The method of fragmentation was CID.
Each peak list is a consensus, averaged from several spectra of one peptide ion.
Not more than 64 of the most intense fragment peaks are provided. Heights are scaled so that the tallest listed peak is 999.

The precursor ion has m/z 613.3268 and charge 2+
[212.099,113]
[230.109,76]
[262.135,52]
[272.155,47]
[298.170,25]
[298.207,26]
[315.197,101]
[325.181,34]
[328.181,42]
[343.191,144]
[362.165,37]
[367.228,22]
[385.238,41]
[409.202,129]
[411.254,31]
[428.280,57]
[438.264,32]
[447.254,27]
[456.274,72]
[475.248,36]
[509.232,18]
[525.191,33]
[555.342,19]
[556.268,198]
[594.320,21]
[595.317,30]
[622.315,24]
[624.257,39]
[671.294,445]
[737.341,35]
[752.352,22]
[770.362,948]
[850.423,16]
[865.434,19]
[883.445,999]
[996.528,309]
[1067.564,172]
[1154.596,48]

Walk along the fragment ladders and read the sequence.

The precursor ion at m/z 613.3268 carries charge 2+, so its neutral mass is 1224.639 Da.

The y ions, taken from the C-terminus, build up from water plus a proton (19.018):
y2 262.135: +243.117 = possibly D + K, or G + W, or R + S (order not shown)
y3 409.202: +147.067 = F
y4 556.268: +147.066 = F
y5 671.294: +115.026 = D
y6 770.362: +99.068 = V
y7 883.445: +113.083 = L/I
y8 996.528: +113.083 = L/I
y9 1067.564: +71.036 = A
y10 1154.596: +87.032 = S
From the last y ion to the intact peptide (MH+): 71.05 = A

b ions in order from the N-terminus, measured from a proton (1.007):
b ion 230.109: +229.102 = possibly Q + T (order not shown)
b ion 343.191: +113.082 = L/I
b ion 456.274: +113.083 = L/I
b ion 555.342: +99.068 = V

Partial sequence: ASALLVDFF[gap 243.117]. L = Leu or Ile.

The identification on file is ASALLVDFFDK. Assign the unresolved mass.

243.117 = DK (calculated 243.122)
Calculated mass 1224.639 Da; observed 1224.639 Da.

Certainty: confident, 99%
Annotation: 883.445 (y7) | 770.362 (y6) | 671.294 (y5) | 996.528 (y8) | 556.268 (y4) | 1067.564 (y9) | 343.191 (b4) | 409.202 (y3) | 212.099 (b3-H2O) | 315.197 (a4) | 230.109 (b3) | 456.274 (b5) | 428.280 (a5) | 262.135 (y2) | 1154.596 (y10) | 272.155 (int. SAL) | 328.181 (int. LVD) | 385.238 (int. SALL) | 362.165 (int. VDF) | 475.248 (int. LVDF) | 325.181 (b4-H2O) | 525.191 (int. DFFD) | 438.264 (b5-H2O) | 298.207 (int. ALL) | 752.352 (y6-H2O) | 555.342 (b6) | 865.434 (y7-H2O) | 509.232 (int. VDFF)